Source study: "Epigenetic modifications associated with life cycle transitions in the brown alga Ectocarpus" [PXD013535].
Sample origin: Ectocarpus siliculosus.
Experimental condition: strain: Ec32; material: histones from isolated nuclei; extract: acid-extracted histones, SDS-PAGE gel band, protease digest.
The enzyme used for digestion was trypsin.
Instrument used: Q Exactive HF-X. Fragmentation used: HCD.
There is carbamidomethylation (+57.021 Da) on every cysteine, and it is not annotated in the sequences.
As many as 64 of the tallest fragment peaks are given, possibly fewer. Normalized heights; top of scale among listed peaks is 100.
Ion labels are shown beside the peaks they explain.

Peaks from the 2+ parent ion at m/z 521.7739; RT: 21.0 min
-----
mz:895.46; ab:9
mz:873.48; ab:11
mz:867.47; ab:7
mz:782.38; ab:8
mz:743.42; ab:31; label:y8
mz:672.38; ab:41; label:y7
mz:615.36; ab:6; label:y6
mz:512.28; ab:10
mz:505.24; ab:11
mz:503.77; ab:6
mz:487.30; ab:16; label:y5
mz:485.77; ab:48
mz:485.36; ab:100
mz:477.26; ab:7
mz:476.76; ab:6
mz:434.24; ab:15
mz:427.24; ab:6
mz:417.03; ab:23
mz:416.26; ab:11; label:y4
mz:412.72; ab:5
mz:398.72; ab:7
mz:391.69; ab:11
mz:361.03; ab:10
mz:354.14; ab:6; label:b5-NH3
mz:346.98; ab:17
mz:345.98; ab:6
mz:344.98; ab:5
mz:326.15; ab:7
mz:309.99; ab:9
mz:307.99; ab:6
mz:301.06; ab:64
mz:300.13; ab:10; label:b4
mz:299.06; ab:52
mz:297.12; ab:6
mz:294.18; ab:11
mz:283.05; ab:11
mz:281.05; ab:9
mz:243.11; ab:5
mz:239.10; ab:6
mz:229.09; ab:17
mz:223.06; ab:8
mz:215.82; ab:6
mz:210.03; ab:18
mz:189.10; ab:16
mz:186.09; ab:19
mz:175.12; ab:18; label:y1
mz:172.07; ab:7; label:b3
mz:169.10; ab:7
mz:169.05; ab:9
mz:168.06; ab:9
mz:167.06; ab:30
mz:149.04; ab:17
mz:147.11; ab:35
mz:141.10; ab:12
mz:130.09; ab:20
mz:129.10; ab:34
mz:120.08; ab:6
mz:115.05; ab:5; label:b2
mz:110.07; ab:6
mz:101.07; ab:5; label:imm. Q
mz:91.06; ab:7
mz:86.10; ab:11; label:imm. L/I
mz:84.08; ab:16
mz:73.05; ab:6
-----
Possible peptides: {"GGGQAGQAGAIR": "99%"}
PTMs: none; Elemental formula: C41H71N17O15; Calculated monoisotopic mass: 1041.5316 Da; Precursor error: +1.6 ppm; Explained intensity: 17%; Cleavages seen: 8 of 11; Protein match: 30S ribosomal protein S9 (Esi_0251_0005, D7FTJ8); Position in protein: 256-267